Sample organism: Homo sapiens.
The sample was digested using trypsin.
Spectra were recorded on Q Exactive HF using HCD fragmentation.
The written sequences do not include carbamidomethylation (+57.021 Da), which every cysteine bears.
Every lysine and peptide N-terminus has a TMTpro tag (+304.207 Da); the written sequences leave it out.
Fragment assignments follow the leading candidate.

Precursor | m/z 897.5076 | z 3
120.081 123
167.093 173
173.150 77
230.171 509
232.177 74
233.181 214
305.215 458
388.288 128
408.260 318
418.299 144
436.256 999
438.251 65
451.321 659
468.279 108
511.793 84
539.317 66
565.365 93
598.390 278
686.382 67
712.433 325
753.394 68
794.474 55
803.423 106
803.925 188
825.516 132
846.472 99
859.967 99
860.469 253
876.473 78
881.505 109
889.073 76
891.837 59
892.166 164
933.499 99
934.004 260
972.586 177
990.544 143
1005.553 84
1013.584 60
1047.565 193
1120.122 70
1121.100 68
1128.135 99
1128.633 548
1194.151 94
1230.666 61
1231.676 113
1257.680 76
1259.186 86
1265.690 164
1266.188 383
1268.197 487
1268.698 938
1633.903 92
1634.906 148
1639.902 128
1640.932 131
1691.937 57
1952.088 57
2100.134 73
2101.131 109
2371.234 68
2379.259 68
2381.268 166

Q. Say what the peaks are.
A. 451.321 y1 +K, 598.390 y2 +F, 712.433 y3 +N, 825.516 y4 +L, 972.586 y5 +F, 1128.135 y17++, 436.256 b1 +M, 753.394 b4 +PGY, 511.793 b6++ +LR, 803.423 b12++, 859.967 b13++ +I, 933.499 b14++ +F, 1005.553 b6-NH3, 1230.666 b8-H2O, 408.260 a1, 891.837 precursor-NH3+++, 120.081 Imm-F, 305.215 intact tag, 803.925 b12++ isotope, 892.166 precursor-NH3+++ isotope

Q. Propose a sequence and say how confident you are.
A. MPGYLRPETAQGIFLNFK 99%

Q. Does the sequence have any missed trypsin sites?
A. No missed cleavages.

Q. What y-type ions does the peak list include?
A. y1, y2, y3, y4, y5 and y17.

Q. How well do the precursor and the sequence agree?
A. The calculated m/z comes out at 897.5043, for an error of +3.7 ppm.